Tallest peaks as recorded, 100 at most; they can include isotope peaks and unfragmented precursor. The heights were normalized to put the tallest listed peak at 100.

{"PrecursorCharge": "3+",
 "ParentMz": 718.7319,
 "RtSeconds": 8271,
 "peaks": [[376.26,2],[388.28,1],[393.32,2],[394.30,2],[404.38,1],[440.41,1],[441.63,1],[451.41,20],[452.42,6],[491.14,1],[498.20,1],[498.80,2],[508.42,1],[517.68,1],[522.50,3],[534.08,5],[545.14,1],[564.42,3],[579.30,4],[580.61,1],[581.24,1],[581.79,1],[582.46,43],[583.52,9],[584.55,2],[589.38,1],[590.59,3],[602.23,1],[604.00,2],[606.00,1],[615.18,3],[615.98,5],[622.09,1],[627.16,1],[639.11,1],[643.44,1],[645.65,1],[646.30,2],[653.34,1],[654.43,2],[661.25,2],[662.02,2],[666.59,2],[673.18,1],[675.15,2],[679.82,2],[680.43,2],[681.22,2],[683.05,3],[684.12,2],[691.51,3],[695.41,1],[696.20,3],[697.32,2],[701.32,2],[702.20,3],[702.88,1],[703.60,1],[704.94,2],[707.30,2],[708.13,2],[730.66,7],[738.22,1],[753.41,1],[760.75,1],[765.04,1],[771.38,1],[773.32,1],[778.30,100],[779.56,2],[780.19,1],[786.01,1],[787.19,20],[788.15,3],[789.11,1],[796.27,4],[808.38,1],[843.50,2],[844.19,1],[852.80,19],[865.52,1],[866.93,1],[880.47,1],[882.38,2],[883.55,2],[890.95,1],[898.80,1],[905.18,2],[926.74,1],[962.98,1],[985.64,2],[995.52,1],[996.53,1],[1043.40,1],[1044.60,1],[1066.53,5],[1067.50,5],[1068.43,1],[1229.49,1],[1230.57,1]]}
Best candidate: [TMTpro]-LDYWLAYETIMK[TMTpro] (confidence 99%)
Formula: C90[13C]14H158N16[15N]4O26S
Matched intensity: 62%
Protein: L-gulonolactone oxidase (Gulo, P58710)
Protein's organism: Mus musculus
Precursor neutral mass: 2153.174 Da
What each peak is: 451.41 [y_1], 582.46 [y_2], 796.27 [y_4], 696.20 [b_3], 882.38 [b_4], 1066.53 [b_6], 615.18 [b_7++], 679.82 [b_8++], 787.19 [b_10++], 852.80 [b_11++], 843.50 [b_11-H2O++], 778.30 [b_10-H2O++ or y_4-H2O], 452.42 [y_1 isotope], 583.52 [y_2 isotope]

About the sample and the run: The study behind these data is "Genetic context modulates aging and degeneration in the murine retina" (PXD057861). Organism(s): Mus musculus. The sample: material: retina; mixed conditions: nine mouse strains at 4, 12 and 18 months, both sexes, plus pooled carrier channel. For digestion, trypsin was used. Recorded with CID fragmentation (instrument: Orbitrap Eclipse). Expect fragment mass errors of up to 0.5 m/z.